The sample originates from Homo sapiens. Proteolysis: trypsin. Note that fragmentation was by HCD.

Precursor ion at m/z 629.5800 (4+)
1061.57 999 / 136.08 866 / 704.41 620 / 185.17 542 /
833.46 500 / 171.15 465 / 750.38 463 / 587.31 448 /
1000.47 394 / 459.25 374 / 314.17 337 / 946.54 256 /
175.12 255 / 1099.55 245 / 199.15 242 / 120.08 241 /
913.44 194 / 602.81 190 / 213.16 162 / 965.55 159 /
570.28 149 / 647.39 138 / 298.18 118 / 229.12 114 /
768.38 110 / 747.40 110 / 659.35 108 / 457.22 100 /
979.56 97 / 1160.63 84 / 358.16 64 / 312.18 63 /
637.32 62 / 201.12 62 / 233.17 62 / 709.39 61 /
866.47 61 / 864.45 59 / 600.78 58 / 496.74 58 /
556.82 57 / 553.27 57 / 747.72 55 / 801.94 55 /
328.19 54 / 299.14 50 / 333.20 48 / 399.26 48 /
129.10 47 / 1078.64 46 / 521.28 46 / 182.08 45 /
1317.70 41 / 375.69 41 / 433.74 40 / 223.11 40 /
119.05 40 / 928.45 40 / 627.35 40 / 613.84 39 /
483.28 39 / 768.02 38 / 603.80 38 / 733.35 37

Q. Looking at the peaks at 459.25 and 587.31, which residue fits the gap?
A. Subtraction gives 128.06, which matches the residue mass of glutamine (Q) (128.06).

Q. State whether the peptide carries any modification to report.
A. Yes. To report: oxidation on M4.

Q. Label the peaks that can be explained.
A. 175.12 is y1 +R | 312.18 is y2 +H | 459.25 is y3 +F | 587.31 is y4 +Q | 750.38 is y5 +Y | 375.69 is y5^2 | 913.44 is y6 +Y | 457.22 is y6^2 | 1000.47 is y7 +S | 1099.55 is y8 +V | 768.38 is y18^3 | 213.16 is b2 +VI | 864.45 is b7 | 602.81 is b10^2 +PKD | 1317.70 is b11 +L | 659.35 is b11^2 | 801.94 is b14^2 +VVS | 570.28 is y4-17 | 733.35 is y5-17 | 185.17 is a2 | 171.15 is internal VV-28 | 199.15 is internal VV | 201.12 is internal DL-28 | 229.12 is internal DL | 328.19 is internal DLV | 399.26 is internal LVVS | 120.08 is imm. F | 136.08 is imm. Y

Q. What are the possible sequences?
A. VIYM(+15.99)ARNPKDLVVSYYQFHR (90%)

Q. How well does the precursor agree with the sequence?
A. The expected m/z is 629.5783, making the error +2.7 ppm.

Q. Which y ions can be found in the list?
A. y1, y2, y3, y4, y5, y6, y7, y8 and y18.

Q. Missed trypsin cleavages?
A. 2 missed: after R6 and K9.

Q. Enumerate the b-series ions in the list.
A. b2, b7, b10, b11 and b14.